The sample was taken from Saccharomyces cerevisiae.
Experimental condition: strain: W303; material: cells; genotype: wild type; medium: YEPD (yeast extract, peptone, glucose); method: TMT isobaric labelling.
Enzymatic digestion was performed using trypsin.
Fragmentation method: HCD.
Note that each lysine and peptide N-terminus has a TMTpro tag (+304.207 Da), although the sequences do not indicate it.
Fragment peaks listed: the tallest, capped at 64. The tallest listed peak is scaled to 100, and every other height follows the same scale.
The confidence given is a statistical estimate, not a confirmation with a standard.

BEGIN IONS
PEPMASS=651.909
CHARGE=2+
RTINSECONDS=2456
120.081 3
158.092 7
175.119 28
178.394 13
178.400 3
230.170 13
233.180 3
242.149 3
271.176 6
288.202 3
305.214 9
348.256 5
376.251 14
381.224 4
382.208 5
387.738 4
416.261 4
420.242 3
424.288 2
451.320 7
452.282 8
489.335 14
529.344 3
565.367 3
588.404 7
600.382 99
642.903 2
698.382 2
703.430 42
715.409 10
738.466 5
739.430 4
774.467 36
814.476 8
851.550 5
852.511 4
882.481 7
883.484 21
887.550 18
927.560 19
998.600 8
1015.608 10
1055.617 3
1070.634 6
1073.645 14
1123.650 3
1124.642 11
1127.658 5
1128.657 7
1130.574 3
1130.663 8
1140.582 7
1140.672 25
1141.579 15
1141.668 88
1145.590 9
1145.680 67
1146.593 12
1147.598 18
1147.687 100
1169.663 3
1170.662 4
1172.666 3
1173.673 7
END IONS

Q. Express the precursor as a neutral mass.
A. Applying (m/z − 1.00728) × 2 yields 1301.803 Da.

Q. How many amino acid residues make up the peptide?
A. Peptide length = 9 residues.

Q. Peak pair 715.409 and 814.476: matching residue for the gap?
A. A gap of 99.067 fits valine (V), residue mass 99.068.

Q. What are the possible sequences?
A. ALVDAIQLR
Conf.: very strong

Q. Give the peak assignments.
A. 175.119: y1, 288.202: y2, 416.261: y3, 529.344: y4, 600.382: y5, 715.409: y6, 814.476: y7, 927.560: y8, 376.251: b1, 489.335: b2, 588.404: b3, 703.430: b4, 774.467: b5, 887.550: b6, 1015.608: b7, 158.092: y1-17, 271.176: y2-17, 698.382: y6-17, 348.256: a1, 642.903: prec-18^2, 305.214: intact tag

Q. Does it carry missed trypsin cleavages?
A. None.

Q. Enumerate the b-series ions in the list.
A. b1, b2, b3, b4, b5, b6 and b7.

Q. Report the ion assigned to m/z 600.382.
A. That's y5 at m/z 600.382, in other words the last 5 residues (AIQLR), charge 1+.